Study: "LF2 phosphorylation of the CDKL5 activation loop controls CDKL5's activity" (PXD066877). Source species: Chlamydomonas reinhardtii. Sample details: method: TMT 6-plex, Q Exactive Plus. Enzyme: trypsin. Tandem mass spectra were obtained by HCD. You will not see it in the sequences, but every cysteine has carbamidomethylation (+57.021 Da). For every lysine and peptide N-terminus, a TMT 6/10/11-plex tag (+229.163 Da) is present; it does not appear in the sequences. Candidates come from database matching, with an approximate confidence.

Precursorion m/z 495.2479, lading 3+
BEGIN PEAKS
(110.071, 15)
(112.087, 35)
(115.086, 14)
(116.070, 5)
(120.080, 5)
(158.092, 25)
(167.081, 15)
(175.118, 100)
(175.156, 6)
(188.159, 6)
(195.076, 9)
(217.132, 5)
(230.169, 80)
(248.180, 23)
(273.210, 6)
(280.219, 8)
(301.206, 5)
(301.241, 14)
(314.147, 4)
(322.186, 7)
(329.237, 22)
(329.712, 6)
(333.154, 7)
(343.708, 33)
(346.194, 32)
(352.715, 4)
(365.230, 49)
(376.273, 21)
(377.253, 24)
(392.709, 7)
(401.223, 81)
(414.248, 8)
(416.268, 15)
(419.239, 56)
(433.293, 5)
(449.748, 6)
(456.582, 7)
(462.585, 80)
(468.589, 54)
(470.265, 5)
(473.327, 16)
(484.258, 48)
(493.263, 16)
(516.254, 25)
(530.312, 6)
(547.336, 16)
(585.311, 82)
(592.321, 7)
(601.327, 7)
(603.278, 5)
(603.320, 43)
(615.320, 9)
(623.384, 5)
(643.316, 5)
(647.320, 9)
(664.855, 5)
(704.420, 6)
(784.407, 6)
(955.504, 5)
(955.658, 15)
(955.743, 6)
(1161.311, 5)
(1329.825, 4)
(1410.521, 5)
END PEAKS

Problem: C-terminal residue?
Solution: R (arginine).

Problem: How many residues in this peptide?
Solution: 10 residues in total.

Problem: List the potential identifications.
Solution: VSNRDPS(+79.97)PFR
Probability: 0.99

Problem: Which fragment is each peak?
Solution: Imm-R-NH3 112.087, Imm-F 120.080, y1-NH3 158.092, y1 175.118, whole tag 230.169, a1 301.241, y2 322.186, b1 329.237, b4++ 343.708, b5-NH3++ 392.709, b5++ 401.223, b2 416.268, y3 419.239, b6++ 449.748, p-H3PO4+++ 462.585, b7-H3PO4++ 484.258, b3 530.312, y5-H3PO4 585.311, b5-NH3 784.407

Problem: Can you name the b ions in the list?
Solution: b1, b2, b3, b4, b5 and b6.

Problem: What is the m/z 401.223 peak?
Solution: You are looking at b5++ at m/z 401.223, which corresponds to the first 5 residues (VSNRD), charge 2+.